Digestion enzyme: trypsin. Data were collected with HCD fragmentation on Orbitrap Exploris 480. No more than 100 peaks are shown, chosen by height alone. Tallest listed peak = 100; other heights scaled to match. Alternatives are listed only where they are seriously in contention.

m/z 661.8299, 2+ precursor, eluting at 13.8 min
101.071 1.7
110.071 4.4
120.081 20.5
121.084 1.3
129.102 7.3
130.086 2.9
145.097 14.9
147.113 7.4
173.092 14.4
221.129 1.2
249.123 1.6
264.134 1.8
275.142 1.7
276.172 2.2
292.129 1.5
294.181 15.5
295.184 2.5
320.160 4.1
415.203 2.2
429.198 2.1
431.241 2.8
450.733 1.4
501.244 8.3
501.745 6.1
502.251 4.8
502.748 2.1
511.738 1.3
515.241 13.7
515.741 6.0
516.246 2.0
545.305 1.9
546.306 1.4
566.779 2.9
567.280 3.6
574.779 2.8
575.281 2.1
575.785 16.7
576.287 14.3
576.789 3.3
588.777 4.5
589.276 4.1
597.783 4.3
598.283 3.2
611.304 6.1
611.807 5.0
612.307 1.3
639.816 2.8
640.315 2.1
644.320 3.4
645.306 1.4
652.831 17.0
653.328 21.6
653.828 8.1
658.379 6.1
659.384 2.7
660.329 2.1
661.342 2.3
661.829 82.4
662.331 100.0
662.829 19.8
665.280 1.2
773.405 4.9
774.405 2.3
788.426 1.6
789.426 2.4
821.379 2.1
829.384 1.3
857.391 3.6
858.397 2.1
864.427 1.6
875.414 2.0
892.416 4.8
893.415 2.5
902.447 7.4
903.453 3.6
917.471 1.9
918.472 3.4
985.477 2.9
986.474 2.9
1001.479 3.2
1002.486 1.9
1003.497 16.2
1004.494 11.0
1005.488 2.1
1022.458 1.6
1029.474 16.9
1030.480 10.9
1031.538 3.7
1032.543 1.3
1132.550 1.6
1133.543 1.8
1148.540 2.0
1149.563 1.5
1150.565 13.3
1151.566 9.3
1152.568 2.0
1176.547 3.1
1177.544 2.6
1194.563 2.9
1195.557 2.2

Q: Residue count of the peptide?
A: 11 residues.

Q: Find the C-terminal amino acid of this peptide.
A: Lysine (K)

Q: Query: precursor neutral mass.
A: The neutral mass is 1321.645 Da, from (m/z − 1.00728) × 2.

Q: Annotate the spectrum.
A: 110.071: imm. H, 120.081: imm. F, 121.084: imm. F iso1, 129.102: y1-H2O, 130.086: y1-NH3, 145.097: a2, 147.113: y1, 173.092: b2, 221.129: int(FT-CO), 249.123: int(FT), 276.172: y2-H2O, 294.181: y2, 295.184: y2 iso1, 320.160: b3, 431.241: y3, 515.241: b9^2, 515.741: b9^2 iso1, 516.246: b9^2 iso2, 566.779: y9-H2O^2, 567.280: y9-H2O^2 iso1, 575.785: y9^2, 576.287: y9^2 iso1, 576.789: y9^2 iso2, 588.777: b10^2, 589.276: b10^2 iso1, 611.304: y10^2, 611.807: y10^2 iso1, 612.307: y10^2 iso2, 658.379: y5, 659.384: y5 iso1, 661.829: precursor^2, 662.331: precursor^2 iso1, 662.829: precursor^2 iso2, 665.280: b6, 773.405: y6, 774.405: y6 iso1, 821.379: b7, 864.427: a8, 892.416: b8, 893.415: b8 iso1, 902.447: y7, 903.453: y7 iso1, 985.477: y8-H2O, 986.474: y8-H2O iso1, 1001.479: a9, 1002.486: a9 iso1, 1003.497: y8, 1004.494: y8 iso1, 1029.474: b9, 1030.480: b9 iso1, 1132.550: y9-H2O, 1133.543: y9-NH3, 1150.565: y9, 1151.566: y9 iso1, 1152.568: y9 iso2, 1176.547: b10, 1177.544: b10 iso1

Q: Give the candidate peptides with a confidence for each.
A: TAFTEDRAHFK
Confidence: secure, 99%
Probable second peptide in the scan: QYIEKDGALER (2+), giving 292.129: b2, 545.305: y5, 660.329: y6, 788.426: y7, 917.471: y8